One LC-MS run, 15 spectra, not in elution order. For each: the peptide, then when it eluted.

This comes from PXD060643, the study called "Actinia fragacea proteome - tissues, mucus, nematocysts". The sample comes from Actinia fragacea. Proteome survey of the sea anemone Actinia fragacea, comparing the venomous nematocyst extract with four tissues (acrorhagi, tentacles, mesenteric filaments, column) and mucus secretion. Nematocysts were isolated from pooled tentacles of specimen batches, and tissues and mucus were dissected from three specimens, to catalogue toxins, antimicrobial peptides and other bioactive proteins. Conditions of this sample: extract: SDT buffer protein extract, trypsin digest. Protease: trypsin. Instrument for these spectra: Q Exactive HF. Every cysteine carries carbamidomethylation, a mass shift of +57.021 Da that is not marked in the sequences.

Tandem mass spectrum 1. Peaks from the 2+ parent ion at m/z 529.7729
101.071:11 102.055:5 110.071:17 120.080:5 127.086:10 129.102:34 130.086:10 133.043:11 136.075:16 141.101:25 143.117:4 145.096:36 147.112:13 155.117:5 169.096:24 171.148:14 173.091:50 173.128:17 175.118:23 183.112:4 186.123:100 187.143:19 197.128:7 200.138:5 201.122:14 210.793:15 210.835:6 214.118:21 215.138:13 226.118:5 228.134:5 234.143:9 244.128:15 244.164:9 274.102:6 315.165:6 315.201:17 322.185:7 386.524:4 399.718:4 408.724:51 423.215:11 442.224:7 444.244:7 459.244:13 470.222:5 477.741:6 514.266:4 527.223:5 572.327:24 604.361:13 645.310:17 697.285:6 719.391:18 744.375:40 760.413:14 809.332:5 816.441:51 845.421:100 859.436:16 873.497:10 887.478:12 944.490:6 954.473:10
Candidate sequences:
  NVTGDLHFR | 99%
Peak identities: immonium H at 110.071, immonium F at 120.080, y1 at 175.118, a2 at 186.123, b2 at 214.118, internal TGD at 274.102, b3 at 315.165, y2 at 322.185, y7++ at 423.215, y3 at 459.244, y4 at 572.327, y6 at 744.375, y7 at 845.421, y8 at 944.490
Retention time: 26.5 min

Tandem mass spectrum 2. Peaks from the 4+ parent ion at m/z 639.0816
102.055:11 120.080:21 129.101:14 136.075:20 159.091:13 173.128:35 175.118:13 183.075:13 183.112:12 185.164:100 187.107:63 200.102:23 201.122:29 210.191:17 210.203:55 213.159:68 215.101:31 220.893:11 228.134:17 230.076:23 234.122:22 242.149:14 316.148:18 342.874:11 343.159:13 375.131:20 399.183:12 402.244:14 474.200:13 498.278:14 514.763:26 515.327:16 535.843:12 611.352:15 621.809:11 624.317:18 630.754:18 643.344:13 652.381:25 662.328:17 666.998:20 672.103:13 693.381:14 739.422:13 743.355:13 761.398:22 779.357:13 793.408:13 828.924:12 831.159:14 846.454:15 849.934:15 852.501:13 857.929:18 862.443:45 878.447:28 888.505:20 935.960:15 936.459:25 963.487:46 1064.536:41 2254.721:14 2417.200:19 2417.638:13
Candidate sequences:
  IVINDGADGGQEVM(ox)HIHVHLLGGR | 99%
Peak identities: immonium E at 102.055, y1 at 175.118, a2 at 185.164, b2 at 213.159, internal LGG at 228.134, internal DGG at 230.076, internal IND at 343.159, y4 at 402.244, y5 at 515.327, y11-CH4SO++ at 611.352, y17+++ at 624.317, y11++ at 643.344, y6 at 652.381, y19+++ at 666.998, y21+++ at 743.355, y16-CH4SO++ at 846.454, y15++ at 849.934, y16++ at 878.447, y8 at 888.505, y17++ at 935.960, y17++ iso1 at 936.459
Retention time: 43.2 min

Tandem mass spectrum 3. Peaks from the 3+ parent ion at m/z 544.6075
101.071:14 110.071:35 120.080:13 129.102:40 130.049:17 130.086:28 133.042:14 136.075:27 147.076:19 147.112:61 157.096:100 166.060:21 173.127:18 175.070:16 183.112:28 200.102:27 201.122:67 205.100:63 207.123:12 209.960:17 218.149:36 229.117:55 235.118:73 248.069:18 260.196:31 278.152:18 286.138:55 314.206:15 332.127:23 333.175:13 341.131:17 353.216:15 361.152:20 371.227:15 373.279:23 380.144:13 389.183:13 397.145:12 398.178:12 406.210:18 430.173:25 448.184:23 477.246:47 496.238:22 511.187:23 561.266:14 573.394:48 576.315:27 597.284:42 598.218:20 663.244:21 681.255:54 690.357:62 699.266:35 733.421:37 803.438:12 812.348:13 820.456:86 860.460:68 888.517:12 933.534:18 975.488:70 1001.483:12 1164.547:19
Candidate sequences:
  DSGHNSTLSCSLILK | 99%
Peak identities: immonium H at 110.071, y1-H2O at 129.102, y1-NH3 at 130.086, immonium C(cam) at 133.042, y1 at 147.112, a2 at 175.070, y2 at 260.196, internal SLI at 314.206, b7-H2O++ at 341.131, internal LSC at 361.152, y3 at 373.279, b4 at 397.145, internal LSCS at 448.184, b5 at 511.187, y5 at 573.394, b6 at 598.218, b7-H2O at 681.255, b7 at 699.266, y6 at 733.421, b8 at 812.348, y7 at 820.456, y8 at 933.534
Retention time: 39.1 min

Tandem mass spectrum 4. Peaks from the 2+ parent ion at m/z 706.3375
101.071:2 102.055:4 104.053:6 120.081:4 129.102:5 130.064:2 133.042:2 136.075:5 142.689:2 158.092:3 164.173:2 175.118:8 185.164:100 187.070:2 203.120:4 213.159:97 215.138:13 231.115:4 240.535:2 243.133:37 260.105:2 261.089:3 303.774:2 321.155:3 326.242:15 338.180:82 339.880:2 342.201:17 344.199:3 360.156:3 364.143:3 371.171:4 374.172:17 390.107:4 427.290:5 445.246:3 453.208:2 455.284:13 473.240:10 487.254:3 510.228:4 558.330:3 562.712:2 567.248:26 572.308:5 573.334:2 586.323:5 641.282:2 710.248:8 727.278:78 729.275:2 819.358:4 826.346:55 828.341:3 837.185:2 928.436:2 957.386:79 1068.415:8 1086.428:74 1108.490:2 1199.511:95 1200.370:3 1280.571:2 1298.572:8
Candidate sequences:
  IVLEMVCGGDYR | 99%
Peak identities: immonium E at 102.055, immonium M at 104.053, immonium C(cam) at 133.042, immonium Y at 136.075, y1-NH3 at 158.092, y1 at 175.118, a2 at 185.164, internal MV-CO at 203.120, b2 at 213.159, internal LE-CO at 215.138, internal MV at 231.115, internal LE at 243.133, internal VC at 260.105, internal EM at 261.089, y2-NH3 at 321.155, b3 at 326.242, y2 at 338.180, internal VLE at 342.201, internal EMV at 360.156, y6++ at 364.143, internal LEM at 374.172, internal CGGD at 390.107, a4 at 427.290, y3 at 453.208, b4 at 455.284, internal VLEM at 473.240, y4 at 510.228, a5 at 558.330, y5 at 567.248, b5 at 586.323, y11-NH3++ at 641.282, y6-NH3 at 710.248, y6 at 727.278, y7 at 826.346, y8 at 957.386, y9-H2O at 1068.415, y9 at 1086.428, y10 at 1199.511, y11-H2O at 1280.571, y11 at 1298.572
Retention time: 50.3 min

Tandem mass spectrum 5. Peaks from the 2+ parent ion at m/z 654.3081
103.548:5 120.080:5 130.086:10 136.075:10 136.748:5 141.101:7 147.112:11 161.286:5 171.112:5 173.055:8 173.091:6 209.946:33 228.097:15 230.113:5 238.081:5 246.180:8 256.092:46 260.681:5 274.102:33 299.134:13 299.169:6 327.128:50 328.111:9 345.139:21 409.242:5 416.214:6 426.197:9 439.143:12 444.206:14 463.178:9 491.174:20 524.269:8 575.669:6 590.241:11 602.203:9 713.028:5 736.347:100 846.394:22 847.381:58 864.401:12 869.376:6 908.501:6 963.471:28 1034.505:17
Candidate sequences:
  DGTAVQPDDYVK | 99%
Peak identities: y1-NH3 at 130.086, immonium Y at 136.075, y1 at 147.112, internal AV at 171.112, b2 at 173.055, internal TA at 173.091, internal GTA at 230.113, y2 at 246.180, b3-H2O at 256.092, b3 at 274.102, internal AVQ at 299.169, b4-H2O at 327.128, internal PDD at 328.111, b4 at 345.139, y3 at 409.242, a5 at 416.214, b5-H2O at 426.197, b5 at 444.206, internal PDDY at 491.174, y4 at 524.269, internal PDDYV at 590.241, y6 at 736.347, y7-H2O at 846.394, y7-NH3 at 847.381, y7 at 864.401, y8 at 963.471, y9 at 1034.505
Retention time: 32.1 min

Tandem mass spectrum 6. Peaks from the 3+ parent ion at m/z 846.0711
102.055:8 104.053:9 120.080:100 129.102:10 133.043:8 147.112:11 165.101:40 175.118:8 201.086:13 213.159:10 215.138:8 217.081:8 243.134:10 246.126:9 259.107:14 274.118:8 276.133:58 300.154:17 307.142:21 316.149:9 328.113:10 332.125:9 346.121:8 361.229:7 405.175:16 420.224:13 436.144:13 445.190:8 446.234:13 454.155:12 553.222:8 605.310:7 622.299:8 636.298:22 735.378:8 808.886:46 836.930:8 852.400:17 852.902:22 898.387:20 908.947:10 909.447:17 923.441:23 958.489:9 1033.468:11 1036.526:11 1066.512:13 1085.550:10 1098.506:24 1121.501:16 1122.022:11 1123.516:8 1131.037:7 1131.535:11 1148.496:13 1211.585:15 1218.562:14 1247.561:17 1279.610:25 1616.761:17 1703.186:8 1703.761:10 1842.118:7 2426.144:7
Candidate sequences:
  FQESEVLSPGNHLTVFDTDLCK | 99%
Peak identities: immonium E at 102.055, immonium F at 120.080, y1-H2O at 129.102, immonium C(cam) at 133.043, y1 at 147.112, internal VL at 213.159, internal LT at 215.138, internal ES at 217.081, internal LC-CO at 246.126, b2-NH3 at 259.107, internal LC at 274.118, b2 at 276.133, y2 at 307.142, internal SEV at 316.149, internal ESE-H2O at 328.113, internal ESE at 346.121, b3 at 405.175, y3 at 420.224, internal ESEV at 445.190, y5 at 636.298, y14++ at 808.886, y15++ at 852.400, y15++ iso1 at 852.902, y7 at 898.387, y16++ at 908.947, y16++ iso1 at 909.447, y19++ at 1066.512, y9 at 1098.506, y20-H2O++ at 1122.022, y20++ at 1131.037, y20++ iso1 at 1131.535, y10 at 1211.585, y14 at 1616.761
Retention time: 60.7 min

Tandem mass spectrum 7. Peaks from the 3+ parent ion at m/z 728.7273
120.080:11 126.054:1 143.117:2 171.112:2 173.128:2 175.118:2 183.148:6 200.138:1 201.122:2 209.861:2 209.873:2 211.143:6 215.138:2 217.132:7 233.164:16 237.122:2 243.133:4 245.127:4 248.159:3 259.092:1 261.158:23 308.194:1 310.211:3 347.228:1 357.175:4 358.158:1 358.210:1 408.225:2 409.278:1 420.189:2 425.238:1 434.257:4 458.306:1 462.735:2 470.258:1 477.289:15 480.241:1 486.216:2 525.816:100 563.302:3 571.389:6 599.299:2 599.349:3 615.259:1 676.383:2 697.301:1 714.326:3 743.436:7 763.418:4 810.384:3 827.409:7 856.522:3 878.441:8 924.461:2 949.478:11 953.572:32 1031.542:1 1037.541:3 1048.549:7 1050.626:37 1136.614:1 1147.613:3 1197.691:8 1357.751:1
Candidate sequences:
  IENIEEVPLVVADSIESVTK | 99%
Peak identities: a2 at 215.138, b2 at 243.133, y2 at 248.159, y3 at 347.228, b3 at 357.175, y4 at 434.257, b4 at 470.258, y5 at 563.302, b5 at 599.299, y6 at 676.383, y7 at 763.418, b7-NH3 at 810.384, b7 at 827.409, y8 at 878.441, b8 at 924.461, y9 at 949.478, b9 at 1037.541, y10 at 1048.549, b10 at 1136.614, y11 at 1147.613, y13 at 1357.751
Probably mixed in: IFFPPIGDLGILR/2 at m/z 729.43, with y1 at 175.118, b2 at 261.158, b3 at 408.225, y4 at 458.306, y5 at 571.389, y7 at 743.436, y8 at 856.522, y9 at 953.572, y10 at 1050.626, y11 at 1197.691
Retention time: 75.8 min

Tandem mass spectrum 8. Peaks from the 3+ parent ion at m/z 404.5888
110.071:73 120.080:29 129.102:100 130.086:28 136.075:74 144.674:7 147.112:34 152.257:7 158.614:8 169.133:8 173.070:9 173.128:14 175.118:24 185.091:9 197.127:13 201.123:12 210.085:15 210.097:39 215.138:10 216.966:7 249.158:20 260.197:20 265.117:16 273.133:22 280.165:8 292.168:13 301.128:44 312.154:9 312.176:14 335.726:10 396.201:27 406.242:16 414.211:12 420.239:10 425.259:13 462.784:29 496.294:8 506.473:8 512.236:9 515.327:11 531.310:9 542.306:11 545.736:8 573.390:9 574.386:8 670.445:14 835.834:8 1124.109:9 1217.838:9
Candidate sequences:
  HYLKPSIILK | 99%
Peak identities: immonium H at 110.071, y1-H2O at 129.102, y1-NH3 at 130.086, immonium Y at 136.075, y1 at 147.112, internal SI-CO at 173.128, internal PS at 185.091, internal SI at 201.123, y2 at 260.197, a2 at 273.133, b2 at 301.128, y6++ at 335.726, b3-H2O at 396.201, b3 at 414.211, b7++ at 420.239, b4 at 542.306, y5 at 573.390, y6 at 670.445
Retention time: 26.5 min

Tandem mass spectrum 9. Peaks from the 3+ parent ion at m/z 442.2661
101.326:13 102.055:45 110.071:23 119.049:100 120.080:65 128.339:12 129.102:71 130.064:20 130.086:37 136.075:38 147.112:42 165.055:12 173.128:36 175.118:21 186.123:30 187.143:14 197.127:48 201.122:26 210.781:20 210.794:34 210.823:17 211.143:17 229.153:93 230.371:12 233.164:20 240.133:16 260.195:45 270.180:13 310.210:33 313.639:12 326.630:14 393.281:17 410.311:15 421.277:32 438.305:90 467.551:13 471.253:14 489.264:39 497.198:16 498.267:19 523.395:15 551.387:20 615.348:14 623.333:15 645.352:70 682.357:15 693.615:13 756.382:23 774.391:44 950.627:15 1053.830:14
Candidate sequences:
  KLPVIEGVNDLK | 99%
Peak identities: immonium E at 102.055, y1-H2O at 129.102, y1-NH3 at 130.086, y1 at 147.112, b4-NH3++ at 211.143, y2 at 260.195, internal LPV at 310.210, a4 at 410.311, b4-NH3 at 421.277, b4 at 438.305, y4-H2O at 471.253, y4 at 489.264, a5 at 523.395, b5 at 551.387, y6 at 645.352, y7-H2O at 756.382, y7 at 774.391
Retention time: 40.3 min

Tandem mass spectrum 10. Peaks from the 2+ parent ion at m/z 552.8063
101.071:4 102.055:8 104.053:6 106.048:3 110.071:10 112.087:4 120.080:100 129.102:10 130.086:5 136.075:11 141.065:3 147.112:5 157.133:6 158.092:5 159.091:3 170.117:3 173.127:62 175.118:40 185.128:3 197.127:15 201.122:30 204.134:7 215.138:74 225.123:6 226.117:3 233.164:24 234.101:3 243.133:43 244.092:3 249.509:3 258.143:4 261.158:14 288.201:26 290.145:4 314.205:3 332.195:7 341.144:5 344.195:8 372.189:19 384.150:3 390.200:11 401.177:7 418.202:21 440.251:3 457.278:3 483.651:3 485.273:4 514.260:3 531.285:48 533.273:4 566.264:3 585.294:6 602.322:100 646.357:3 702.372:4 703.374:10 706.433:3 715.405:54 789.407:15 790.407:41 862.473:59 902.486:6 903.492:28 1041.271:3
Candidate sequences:
  ELFLAIQDR | 99%
Peak identities: immonium Q at 101.071, a1 at 102.055, immonium R-NH3 at 112.087, immonium F at 120.080, internal LA-CO at 157.133, y1-NH3 at 158.092, y1 at 175.118, internal LA at 185.128, a2 at 215.138, b2-H2O at 225.123, internal LF-CO at 233.164, b2 at 243.133, internal QD at 244.092, internal LF at 261.158, y2 at 290.145, internal FLA at 332.195, b3-H2O at 372.189, b3 at 390.200, y3-NH3 at 401.177, y3 at 418.202, b4-H2O at 485.273, y4-NH3 at 514.260, y4 at 531.285, y5-NH3 at 585.294, y5 at 602.322, y6 at 715.405, y7 at 862.473
Retention time: 51.8 min

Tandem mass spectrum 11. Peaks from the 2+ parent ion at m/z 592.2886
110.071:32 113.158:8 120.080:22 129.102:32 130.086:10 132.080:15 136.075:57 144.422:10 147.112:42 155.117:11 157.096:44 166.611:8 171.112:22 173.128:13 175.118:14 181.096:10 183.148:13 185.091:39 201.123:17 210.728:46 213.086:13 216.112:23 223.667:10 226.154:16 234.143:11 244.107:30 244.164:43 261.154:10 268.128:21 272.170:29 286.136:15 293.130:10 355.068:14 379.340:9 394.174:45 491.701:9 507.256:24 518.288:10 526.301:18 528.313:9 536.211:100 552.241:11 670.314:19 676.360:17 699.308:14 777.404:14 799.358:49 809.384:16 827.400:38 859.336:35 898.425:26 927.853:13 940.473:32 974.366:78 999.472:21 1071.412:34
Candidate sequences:
  SPTVEYICSK | 99%
Peak identities: y1-H2O at 129.102, y1-NH3 at 130.086, immonium Y at 136.075, y1 at 147.112, a2 at 157.096, b2 at 185.091, y2 at 234.143, b3-H2O at 268.128, b3 at 286.136, y3 at 394.174, y4 at 507.256, y5 at 670.314, y6 at 799.358, y7 at 898.425, y8 at 999.472
Probably mixed in: LPDCFCSGTK/2 at m/z 592.76, with y5 at 552.241, y6 at 699.308, y7 at 859.336, y8 at 974.366, y9 at 1071.412
Retention time: 27.6 min

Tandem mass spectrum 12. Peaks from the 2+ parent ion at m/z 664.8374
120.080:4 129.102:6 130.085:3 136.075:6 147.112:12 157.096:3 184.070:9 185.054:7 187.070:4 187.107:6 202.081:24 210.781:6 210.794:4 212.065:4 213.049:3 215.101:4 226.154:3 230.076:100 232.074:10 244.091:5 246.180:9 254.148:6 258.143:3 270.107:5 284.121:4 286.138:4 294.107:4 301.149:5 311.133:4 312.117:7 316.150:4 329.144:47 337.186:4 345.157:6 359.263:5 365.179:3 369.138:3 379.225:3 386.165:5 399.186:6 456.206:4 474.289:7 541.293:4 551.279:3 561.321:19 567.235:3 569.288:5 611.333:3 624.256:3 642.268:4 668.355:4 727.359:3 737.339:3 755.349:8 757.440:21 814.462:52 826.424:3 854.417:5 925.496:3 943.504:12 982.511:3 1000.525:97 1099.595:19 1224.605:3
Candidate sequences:
  NDVGEGPVSDIVK | 99%
Peak identities: y1-H2O at 129.102, y1-NH3 at 130.085, y1 at 147.112, internal VG at 157.096, internal GE at 187.070, internal VS at 187.107, a2 at 202.081, b2-H2O at 212.065, b2-NH3 at 213.049, internal DV at 215.101, b2 at 230.076, internal GEG at 244.091, y2 at 246.180, internal GPV at 254.148, internal EGP at 284.121, internal VGE at 286.138, a3 at 301.149, b3-H2O at 311.133, b3-NH3 at 312.117, internal SDI at 316.150, b3 at 329.144, y3 at 359.263, b4-NH3 at 369.138, y7++ at 379.225, b4 at 386.165, internal PVSD at 399.186, y4 at 474.289, y11-H2O++ at 541.293, y5 at 561.321, internal PVSDIV at 611.333, y7 at 757.440, y8 at 814.462, y9-H2O at 925.496, y9 at 943.504, y10-H2O at 982.511, y10 at 1000.525, y11 at 1099.595
Retention time: 38.6 min

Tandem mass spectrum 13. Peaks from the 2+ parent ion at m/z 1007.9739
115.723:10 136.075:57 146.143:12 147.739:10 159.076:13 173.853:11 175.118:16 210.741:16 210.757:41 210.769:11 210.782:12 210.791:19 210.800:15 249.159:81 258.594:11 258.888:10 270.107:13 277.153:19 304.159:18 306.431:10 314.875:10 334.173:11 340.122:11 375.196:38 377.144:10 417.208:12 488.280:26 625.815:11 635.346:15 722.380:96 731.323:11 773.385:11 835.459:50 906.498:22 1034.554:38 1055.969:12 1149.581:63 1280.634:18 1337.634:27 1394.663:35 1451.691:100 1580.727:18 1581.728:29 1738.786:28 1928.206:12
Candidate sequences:
  YIGTEGGGMDQAISFLAER | 90%
Peak identities: immonium Y at 136.075, internal GT at 159.076, y1 at 175.118, a2 at 249.159, b2 at 277.153, y2 at 304.159, b3 at 334.173, y3 at 375.196, b4-H2O at 417.208, y4 at 488.280, y5 at 635.346, y6 at 722.380, y7 at 835.459, y8 at 906.498, y9 at 1034.554, y10 at 1149.581, y11 at 1280.634, y12 at 1337.634, y13 at 1394.663, y14 at 1451.691, y15 at 1580.727, y15 iso1 at 1581.728, y17 at 1738.786
Retention time: 69.5 min

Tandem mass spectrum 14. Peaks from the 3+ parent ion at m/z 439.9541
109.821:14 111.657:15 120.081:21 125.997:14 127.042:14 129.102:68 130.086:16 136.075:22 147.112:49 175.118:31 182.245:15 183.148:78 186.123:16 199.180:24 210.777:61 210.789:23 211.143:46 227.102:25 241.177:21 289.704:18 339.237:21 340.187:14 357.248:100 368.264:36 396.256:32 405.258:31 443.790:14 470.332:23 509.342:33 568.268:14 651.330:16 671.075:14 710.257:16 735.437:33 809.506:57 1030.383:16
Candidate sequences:
  LGKPIPEILPIK | 99%
Peak identities: y1-H2O at 129.102, y1-NH3 at 130.086, y1 at 147.112, y3-H2O at 339.237, internal IPE at 340.187, y3 at 357.248, a4 at 368.264, b4 at 396.256, y7++ at 405.258, y4 at 470.332, b5 at 509.342, b7 at 735.437, y7 at 809.506
Retention time: 47.4 min

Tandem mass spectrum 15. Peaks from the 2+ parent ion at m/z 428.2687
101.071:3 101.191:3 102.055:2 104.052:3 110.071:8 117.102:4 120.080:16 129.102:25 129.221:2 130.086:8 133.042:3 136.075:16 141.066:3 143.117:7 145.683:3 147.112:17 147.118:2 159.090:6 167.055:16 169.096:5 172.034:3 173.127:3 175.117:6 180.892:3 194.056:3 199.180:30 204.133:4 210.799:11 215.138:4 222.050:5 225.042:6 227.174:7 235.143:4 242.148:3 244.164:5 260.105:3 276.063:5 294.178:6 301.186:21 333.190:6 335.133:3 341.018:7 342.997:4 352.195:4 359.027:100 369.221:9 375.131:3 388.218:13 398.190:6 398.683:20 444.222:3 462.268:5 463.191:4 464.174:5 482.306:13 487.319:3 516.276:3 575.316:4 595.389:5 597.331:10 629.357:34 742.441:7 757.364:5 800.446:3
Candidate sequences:
  IILQSPGK | 99%
Peak identities: immonium Q at 101.071, y1-H2O at 129.102, y1-NH3 at 130.086, y1 at 147.112, a2 at 199.180, y2 at 204.133, b2 at 227.174, y3 at 301.186, y4 at 388.218, y5 at 516.276, y6 at 629.357, y7 at 742.441
Retention time: 23.1 min